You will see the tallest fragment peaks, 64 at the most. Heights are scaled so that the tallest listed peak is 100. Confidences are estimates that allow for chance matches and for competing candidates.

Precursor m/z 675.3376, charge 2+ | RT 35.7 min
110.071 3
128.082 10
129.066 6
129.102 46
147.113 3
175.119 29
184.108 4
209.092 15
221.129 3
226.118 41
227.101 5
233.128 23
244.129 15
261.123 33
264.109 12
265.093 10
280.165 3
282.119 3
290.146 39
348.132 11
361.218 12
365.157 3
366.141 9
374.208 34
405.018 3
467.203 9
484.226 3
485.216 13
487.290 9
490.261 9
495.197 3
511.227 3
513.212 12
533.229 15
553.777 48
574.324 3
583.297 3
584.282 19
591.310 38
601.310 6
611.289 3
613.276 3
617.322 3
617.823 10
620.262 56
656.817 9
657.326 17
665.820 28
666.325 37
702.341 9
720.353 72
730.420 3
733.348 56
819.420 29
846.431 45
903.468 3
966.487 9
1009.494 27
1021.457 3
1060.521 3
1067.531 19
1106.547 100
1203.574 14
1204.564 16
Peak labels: y1 175.12, y2 290.15, y5 533.23, y6 620.26, y7 733.35, y8 846.43, y9 1009.49, y10 1106.55, y10(2+) 553.78, y11(2+) 617.82, b2 244.13, b6 730.42, b10 1060.52, b2-18 226.12, b2-17 227.10, int GA 129.07, int PY-28 233.13, int PY 261.12, int PYL 374.21, int PYLI 487.29, int PYLIS 574.32
Top hit: DKPYLISGADDR (99%)
Monoisotopic mass: 1348.6623 Da
Mass error: -1.2 ppm
Cleavages seen: 9 of 11
Protein match: Coatomer subunit beta' (COPB2, P35606)
Protein positions: 198-209
Neutral mass: 1348.661 Da
Residues the ladder does not order: G8-D10

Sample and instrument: Sampled organism(s): Homo sapiens. Fragmentation technique: HCD.